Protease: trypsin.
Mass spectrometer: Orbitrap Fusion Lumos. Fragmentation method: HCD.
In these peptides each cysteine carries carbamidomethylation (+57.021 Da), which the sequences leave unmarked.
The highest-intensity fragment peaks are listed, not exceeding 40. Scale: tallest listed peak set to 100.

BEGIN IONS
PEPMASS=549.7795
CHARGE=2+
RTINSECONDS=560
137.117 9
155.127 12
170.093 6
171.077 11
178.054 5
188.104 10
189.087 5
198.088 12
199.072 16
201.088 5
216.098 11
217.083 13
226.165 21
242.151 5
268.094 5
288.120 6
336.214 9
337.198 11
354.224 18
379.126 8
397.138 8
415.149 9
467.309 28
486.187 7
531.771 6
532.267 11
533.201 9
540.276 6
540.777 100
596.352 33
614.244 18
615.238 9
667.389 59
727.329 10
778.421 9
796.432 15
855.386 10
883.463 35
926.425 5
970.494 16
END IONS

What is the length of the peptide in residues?
10 amino acid residues.

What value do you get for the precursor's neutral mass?
A neutral mass of 1097.544 Da follows from (m/z − 1.00728) × 2.

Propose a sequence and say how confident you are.
QSSEAEIQAK[Label:13C(6)15N(2)]
Match confidence: confident, 99%

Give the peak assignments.
155.127	y1
226.165	y2
354.224	y3
467.309	y4
596.352	y5
667.389	y6
796.432	y7
883.463	y8
970.494	y9
216.098	b2
137.117	y1-H2O
336.214	y3-H2O
337.198	y3-NH3
778.421	y7-H2O
198.088	b2-H2O
199.072	b2-NH3
415.149	b4-NH3
486.187	b5-NH3
614.244	b6-H2O
727.329	b7-H2O
855.386	b8-H2O
926.425	b9-H2O
188.104	a2
540.777	p-H2O^2
189.087	internal SE-CO
201.088	internal EA
217.083	internal SE
242.151	internal IQ
288.120	internal SEA